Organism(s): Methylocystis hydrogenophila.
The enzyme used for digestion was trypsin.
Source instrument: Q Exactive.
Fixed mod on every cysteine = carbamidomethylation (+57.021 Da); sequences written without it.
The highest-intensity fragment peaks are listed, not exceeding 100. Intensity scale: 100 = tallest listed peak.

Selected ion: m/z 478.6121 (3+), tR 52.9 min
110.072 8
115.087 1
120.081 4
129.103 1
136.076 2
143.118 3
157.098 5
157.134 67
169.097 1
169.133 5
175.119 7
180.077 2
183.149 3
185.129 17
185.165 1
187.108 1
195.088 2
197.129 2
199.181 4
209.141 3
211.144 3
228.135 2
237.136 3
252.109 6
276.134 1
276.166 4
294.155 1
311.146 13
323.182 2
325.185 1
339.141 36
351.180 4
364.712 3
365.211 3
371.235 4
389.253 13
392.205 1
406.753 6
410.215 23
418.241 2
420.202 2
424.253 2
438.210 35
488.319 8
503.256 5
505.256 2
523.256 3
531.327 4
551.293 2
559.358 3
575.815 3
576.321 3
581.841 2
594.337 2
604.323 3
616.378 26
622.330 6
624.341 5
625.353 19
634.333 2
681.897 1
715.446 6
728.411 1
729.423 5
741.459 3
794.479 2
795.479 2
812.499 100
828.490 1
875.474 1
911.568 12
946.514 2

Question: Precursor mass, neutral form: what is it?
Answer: With 1.00728 as the proton mass, (m/z − 1.00728) × 3 = 1432.814 Da.

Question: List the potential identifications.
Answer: ALSGGHVPVGAVLTR
Certainty: 99%

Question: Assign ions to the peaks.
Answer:
175.119: y1+
276.166: y2+
389.253: y3+
488.319: y4+
559.358: y5+
616.378: y6+
715.446: y7+
812.499: y8+
406.753: y8++
911.568: y9+
581.841: y12++
625.353: y13++
681.897: y14++
185.129: b2+
622.330: b7+
875.474: b10+
946.514: b11+
795.479: y8-NH3+
505.256: b6-H2O+
604.323: b7-H2O+
157.134: a2+
594.337: a7+
129.103: int VG-CO
157.098: int VG
169.133: int VP-CO
195.088: int GH
197.129: int VP
209.141: int HV-CO
228.135: int VGA
237.136: int HV
252.109: int GGH
294.155: int GHV
325.185: int PVGA
339.141: int SGGH
351.180: int GGHV
424.253: int PVGAV
110.072: imm(H)